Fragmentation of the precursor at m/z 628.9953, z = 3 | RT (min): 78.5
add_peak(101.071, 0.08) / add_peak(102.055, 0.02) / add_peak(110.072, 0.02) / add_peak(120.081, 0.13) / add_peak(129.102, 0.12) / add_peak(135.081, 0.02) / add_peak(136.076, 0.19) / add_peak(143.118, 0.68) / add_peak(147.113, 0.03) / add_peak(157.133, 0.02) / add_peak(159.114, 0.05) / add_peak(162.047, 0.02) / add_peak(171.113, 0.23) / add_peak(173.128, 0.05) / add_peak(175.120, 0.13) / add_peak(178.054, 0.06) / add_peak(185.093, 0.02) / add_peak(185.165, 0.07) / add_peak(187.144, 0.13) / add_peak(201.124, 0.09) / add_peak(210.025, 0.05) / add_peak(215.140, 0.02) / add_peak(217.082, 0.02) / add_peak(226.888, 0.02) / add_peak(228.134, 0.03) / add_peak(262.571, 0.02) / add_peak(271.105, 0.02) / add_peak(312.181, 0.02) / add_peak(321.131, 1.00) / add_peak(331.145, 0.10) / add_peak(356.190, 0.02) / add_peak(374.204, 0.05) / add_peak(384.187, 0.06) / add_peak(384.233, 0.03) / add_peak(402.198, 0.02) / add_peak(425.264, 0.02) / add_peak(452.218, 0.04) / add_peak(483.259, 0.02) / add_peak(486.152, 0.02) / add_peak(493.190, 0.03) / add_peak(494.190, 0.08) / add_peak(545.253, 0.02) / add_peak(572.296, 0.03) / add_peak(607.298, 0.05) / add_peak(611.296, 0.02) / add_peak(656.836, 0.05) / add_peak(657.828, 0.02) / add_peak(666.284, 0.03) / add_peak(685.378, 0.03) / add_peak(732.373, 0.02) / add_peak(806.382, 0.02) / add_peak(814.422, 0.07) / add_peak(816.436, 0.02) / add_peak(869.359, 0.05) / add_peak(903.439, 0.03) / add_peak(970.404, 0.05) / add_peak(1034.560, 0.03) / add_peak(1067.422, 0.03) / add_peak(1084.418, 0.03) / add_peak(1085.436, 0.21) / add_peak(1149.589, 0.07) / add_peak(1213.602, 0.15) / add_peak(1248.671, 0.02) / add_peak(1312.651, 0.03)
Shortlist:
#1 AVGGSSLVDGQVELM[Oxidation]LHR selected as M+1 - 0.99
Chemical formula: C79H134N24O27S
Theoretical neutral mass: 1882.9571 Da
Intensity explained: 34%
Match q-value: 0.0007
Stretches of unproven order: A1-V2, G4-L7, D9-V12
Labelled peaks:
add_peak(101.071, 0.08) immonium Q / add_peak(102.055, 0.02) immonium E / add_peak(110.072, 0.02) immonium H / add_peak(120.081, 0.13) ? / add_peak(129.102, 0.12) ? / add_peak(135.081, 0.02) ? / add_peak(136.076, 0.19) ? / add_peak(143.118, 0.68) a2 / add_peak(147.113, 0.03) ? / add_peak(157.133, 0.02) ? / add_peak(159.114, 0.05) ? / add_peak(162.047, 0.02) ? / add_peak(171.113, 0.23) b2 / add_peak(173.128, 0.05) ? / add_peak(175.120, 0.13) y1 / add_peak(178.054, 0.06) ? / add_peak(185.093, 0.02) ? / add_peak(185.165, 0.07) ? / add_peak(187.144, 0.13) ? / add_peak(201.124, 0.09) ? / add_peak(210.025, 0.05) ? / add_peak(215.140, 0.02) ? / add_peak(217.082, 0.02) ? / add_peak(226.888, 0.02) ? / add_peak(228.134, 0.03) b3 / add_peak(262.571, 0.02) ? / add_peak(271.105, 0.02) ? / add_peak(312.181, 0.02) y2 / add_peak(321.131, 1.00) ? / add_peak(331.145, 0.10) ? / add_peak(356.190, 0.02) ? / add_peak(374.204, 0.05) ? / add_peak(384.187, 0.06) ? / add_peak(384.233, 0.03) ? / add_peak(402.198, 0.02) ? / add_peak(425.264, 0.02) y3 / add_peak(452.218, 0.04) ? / add_peak(483.259, 0.02) ? / add_peak(486.152, 0.02) ? / add_peak(493.190, 0.03) ? / add_peak(494.190, 0.08) ? / add_peak(545.253, 0.02) ? / add_peak(572.296, 0.03) b7 / add_peak(607.298, 0.05) y10++ / add_peak(611.296, 0.02) ? / add_peak(656.836, 0.05) y11++ / add_peak(657.828, 0.02) ? / add_peak(666.284, 0.03) ? / add_peak(685.378, 0.03) y5 / add_peak(732.373, 0.02) ? / add_peak(806.382, 0.02) ? / add_peak(814.422, 0.07) y6 / add_peak(816.436, 0.02) ? / add_peak(869.359, 0.05) ? / add_peak(903.439, 0.03) ? / add_peak(970.404, 0.05) ? / add_peak(1034.560, 0.03) ? / add_peak(1067.422, 0.03) ? / add_peak(1084.418, 0.03) ? / add_peak(1085.436, 0.21) ? / add_peak(1149.589, 0.07) ? / add_peak(1213.602, 0.15) y10 / add_peak(1248.671, 0.02) y11-CH4SO / add_peak(1312.651, 0.03) b14

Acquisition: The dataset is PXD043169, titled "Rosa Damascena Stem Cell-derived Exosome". Source organism: Rosa x damascena. Proteomic profiling of exosomes derived from Rosa damascena stem cells. Exosome proteins were separated by SDS-PAGE and the gel was cut into molecular-weight fractions that were digested and analysed by LC-MS/MS. Experimental condition: material: stem cell-derived exosome; extract: SDS-PAGE in-gel tryptic digest. Proteolysis: trypsin. For these measurements the instrument was Q Exactive.